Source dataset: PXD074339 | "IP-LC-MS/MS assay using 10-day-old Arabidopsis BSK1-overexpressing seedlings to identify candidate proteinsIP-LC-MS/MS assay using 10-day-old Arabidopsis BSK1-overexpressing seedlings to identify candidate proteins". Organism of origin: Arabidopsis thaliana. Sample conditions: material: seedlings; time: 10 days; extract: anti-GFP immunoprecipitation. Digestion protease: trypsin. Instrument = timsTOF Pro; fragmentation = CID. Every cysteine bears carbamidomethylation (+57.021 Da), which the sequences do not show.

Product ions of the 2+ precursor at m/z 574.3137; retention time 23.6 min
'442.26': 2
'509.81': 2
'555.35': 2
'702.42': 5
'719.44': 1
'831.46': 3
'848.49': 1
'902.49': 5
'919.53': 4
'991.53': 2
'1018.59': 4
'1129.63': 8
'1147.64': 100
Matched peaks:
719.44: y5+
848.49: y6+
919.53: y7+
1018.59: y8+
442.26: y3-NH3+
555.35: y4-NH3+
702.42: y5-NH3+
831.46: y6-NH3+
902.49: y7-NH3+
Ranked matches:
1. EVAEFIQRR - 99%
Mods: none
Calculated monoisotopic mass: 1146.6146 Da
Cleavages seen: 4 of 8
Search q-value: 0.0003
From protein: Glutamate--glyoxylate aminotransferase 1 (GGAT1, Q9LR30)